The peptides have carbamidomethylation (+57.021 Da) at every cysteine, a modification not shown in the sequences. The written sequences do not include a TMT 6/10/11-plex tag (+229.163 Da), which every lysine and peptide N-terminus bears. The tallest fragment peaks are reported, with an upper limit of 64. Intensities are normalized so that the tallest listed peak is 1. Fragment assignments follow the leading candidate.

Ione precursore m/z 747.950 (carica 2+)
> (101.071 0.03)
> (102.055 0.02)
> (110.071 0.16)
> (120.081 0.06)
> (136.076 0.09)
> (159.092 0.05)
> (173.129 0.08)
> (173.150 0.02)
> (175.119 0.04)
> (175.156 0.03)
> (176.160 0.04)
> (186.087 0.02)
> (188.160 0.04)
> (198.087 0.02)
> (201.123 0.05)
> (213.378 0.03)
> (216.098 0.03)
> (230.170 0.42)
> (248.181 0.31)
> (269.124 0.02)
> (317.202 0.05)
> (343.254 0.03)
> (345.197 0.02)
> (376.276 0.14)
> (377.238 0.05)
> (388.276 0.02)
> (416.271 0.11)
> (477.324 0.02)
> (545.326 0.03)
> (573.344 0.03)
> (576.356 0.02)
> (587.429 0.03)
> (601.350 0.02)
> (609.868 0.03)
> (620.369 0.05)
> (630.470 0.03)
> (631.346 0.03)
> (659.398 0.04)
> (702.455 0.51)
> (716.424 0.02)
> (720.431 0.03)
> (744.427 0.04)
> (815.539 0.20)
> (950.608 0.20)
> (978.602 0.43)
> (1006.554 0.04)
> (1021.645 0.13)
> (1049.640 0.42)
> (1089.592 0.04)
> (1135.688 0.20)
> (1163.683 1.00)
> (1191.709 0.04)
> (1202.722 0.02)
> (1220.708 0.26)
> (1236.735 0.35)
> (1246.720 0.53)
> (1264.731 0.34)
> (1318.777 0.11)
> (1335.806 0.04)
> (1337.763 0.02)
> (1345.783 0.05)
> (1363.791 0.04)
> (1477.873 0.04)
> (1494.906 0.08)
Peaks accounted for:
587.43	b1 +K
702.46	b2 +D
815.54	b3 +L
978.60	b4 +Y
1049.64	b5 +A
1163.68	b6 +N
1264.73	b7 +T
1363.79	b8 +V
573.34	b6-H2O^2
1246.72	b7-H2O
1345.78	b8-H2O
950.61	a4
1021.65	a5
1135.69	a6
1236.74	a7
1335.81	a8
173.13	int TV-CO
186.09	int AN
198.09	int NT-H2O
201.12	int TV
216.10	int NT
136.08	imm. Y
230.17	cleaved tag
Best hit: KDLYANTVL, 0.99
Mods: only the fixed ones
Elemental formula: C63[13C]8H117N13[15N]2O19
Theoretical neutral mass: 1493.8859 Da
Explained intensity: 69%
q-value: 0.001
Precursor neutral mass: 1493.885 Da
Order not shown by the fragments: none

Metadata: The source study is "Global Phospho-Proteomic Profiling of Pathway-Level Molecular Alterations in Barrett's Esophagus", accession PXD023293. Organism: Homo sapiens. Experimental condition: material: esophageal biopsy; multiplexed: Barrett's esophagus, paired adjacent normal and non-Barrett's control biopsies. Protein digestion was performed with trypsin. The data come from Q Exactive HF-X. Fragments with a clear isotope pattern were recalculated as singly charged ions.